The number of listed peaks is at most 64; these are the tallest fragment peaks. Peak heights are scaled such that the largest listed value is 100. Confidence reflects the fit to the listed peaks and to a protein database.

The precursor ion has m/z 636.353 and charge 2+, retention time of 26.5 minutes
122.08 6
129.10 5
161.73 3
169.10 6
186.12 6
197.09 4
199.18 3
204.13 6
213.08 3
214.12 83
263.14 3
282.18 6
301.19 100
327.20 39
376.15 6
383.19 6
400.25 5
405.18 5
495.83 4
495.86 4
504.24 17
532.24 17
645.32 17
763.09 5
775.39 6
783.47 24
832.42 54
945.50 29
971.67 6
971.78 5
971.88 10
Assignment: VNILGPDYVPGK 99%
PTMs: none
Chemical formula: C59H94N14O17
Calculated monoisotopic mass: 1270.6921 Da
Share of listed intensity explained: 72%
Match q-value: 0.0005
Observed mass: 1270.691 Da
Interpreted peaks:
129.10,y_1-H2O+
186.12,a_2+
197.09,b_2-NH3+
204.13,y_2+
213.08,int(PD)
214.12,b_2+
263.14,int(YV)
301.19,y_3+
327.20,b_3+
376.15,int(PDY)
383.19,int(LGPD)
400.25,y_4+
775.39,y_7+
832.42,y_8+
945.50,y_9+

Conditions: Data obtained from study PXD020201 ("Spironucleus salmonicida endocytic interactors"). The analysed material came from Spironucleus salmonicida. Sample conditions: extract: native anti-HA co-immunoprecipitation eluate. Protein digestion was performed with trypsin. Measurements were performed with Orbitrap Fusion Lumos as the instrument.